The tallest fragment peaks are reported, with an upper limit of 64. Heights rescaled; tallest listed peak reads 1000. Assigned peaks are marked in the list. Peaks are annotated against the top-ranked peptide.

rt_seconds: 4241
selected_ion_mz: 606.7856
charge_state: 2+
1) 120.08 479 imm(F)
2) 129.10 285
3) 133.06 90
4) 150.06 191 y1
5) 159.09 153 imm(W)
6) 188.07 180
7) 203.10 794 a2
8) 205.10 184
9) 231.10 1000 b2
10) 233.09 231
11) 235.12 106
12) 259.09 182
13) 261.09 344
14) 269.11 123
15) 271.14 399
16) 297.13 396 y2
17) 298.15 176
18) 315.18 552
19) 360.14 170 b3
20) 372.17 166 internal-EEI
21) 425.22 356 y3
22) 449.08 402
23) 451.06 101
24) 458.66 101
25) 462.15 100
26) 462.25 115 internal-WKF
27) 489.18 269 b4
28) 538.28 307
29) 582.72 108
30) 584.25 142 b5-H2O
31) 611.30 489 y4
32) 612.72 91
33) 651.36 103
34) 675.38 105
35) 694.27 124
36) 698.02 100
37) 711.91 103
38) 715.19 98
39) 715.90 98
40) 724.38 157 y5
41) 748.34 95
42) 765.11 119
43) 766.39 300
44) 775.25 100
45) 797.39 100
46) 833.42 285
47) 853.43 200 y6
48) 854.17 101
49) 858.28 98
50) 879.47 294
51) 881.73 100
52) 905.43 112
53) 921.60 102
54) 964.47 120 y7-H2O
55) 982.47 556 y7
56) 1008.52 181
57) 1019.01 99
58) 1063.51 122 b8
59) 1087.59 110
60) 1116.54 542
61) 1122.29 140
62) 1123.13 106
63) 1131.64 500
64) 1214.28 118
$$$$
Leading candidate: TEEEIWKFM
ID confidence: 99%
PTMs: none | Chemical formula: C56H81N11O17S | Share of listed intensity explained: 41% | Bond coverage: 7 of 8 | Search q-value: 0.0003 | Observed mass: 1211.557 Da | Order not fixed by the main ion series: T1-E2

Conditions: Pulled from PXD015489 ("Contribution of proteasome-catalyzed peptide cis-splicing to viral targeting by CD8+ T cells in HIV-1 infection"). organism=Homo sapiens. Sample conditions: strain: C8166; material: T cell line cells; treatment: HIV-1 IIIB infection; extract: HLA class I-bound peptides (W6/32 immunoprecipitation). No protease was used to prepare these peptides. MS/MS acquired on Orbitrap Fusion Lumos.